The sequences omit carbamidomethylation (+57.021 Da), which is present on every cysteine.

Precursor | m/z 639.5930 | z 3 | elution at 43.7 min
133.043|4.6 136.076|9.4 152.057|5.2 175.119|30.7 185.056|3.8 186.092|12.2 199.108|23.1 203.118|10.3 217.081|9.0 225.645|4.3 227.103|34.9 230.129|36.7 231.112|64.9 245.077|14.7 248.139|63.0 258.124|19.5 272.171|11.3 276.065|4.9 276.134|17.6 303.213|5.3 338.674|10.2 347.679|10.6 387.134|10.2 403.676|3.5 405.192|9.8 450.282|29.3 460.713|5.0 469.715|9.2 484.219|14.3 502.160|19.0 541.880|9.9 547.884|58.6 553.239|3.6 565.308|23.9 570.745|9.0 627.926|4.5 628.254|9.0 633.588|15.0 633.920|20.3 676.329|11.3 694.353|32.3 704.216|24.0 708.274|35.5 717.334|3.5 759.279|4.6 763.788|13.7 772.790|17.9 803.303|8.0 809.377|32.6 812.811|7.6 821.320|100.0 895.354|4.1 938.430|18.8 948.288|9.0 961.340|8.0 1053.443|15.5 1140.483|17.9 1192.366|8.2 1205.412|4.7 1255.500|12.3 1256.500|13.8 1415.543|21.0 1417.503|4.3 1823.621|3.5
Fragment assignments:
* 175.119 = y1
* 303.213 = y2
* 450.282 = y3
* 225.645 = y3++
* 565.308 = y4
* 694.353 = y5
* 347.679 = y5++
* 809.377 = y6
* 405.192 = y6++
* 938.430 = y7
* 469.715 = y7++
* 1053.443 = y8
* 1140.483 = y9
* 570.745 = y9++
* 1255.500 = y10
* 628.254 = y10++
* 1415.543 = y11
* 708.274 = y11++
* 772.790 = y12++
* 821.320 = y13++
* 547.884 = y13+++
* 276.134 = b2
* 676.329 = y5-H2O
* 338.674 = y5-H2O++
* 460.713 = y7-H2O++
* 763.788 = y12-H2O++
* 812.811 = y13-NH3++
* 258.124 = b2-H2O
* 484.219 = b4-H2O
* 759.279 = b6-H2O
* 961.340 = b8-H2O
* 1205.412 = b10-H2O
* 248.139 = a2
* 633.588 = precursor-H2O+++
* 633.920 = precursor-NH3+++
* 199.108 = internal PE-CO
* 217.081 = internal DE-CO
* 227.103 = internal PE
* 245.077 = internal DE
* 276.065 = internal CD
* 387.134 = internal PEC
* 502.160 = internal PECD
* 704.216 = internal PECDSD
* 133.043 = immonium C(cam)
* 1256.500 = y10 isotope
Best candidate: QFPECDSDEDEDFKR, probability 99%
Mods: only the fixed ones | Molecular formula: C79H113N21O33S | Monoisotopic mass: 1915.7530 Da | Precursor mass error: +2.2 ppm | Share of listed intensity explained: 80% | Bonds covered: 13 of 14 | Source protein: Septin-1 (SEPTIN1, Q8WYJ6) | Neutral mass: 1915.757 Da

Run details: In terms of species, the sample is from Homo sapiens. Experimental condition: material: peripheral blood mononuclear cell nuclear extract; treatment: none (nuclear proteome); extract: nuclear extract, FASP digest; method: label-free, SAX fractionation; fraction: SAX pH 3. Acquired with HCD fragmentation.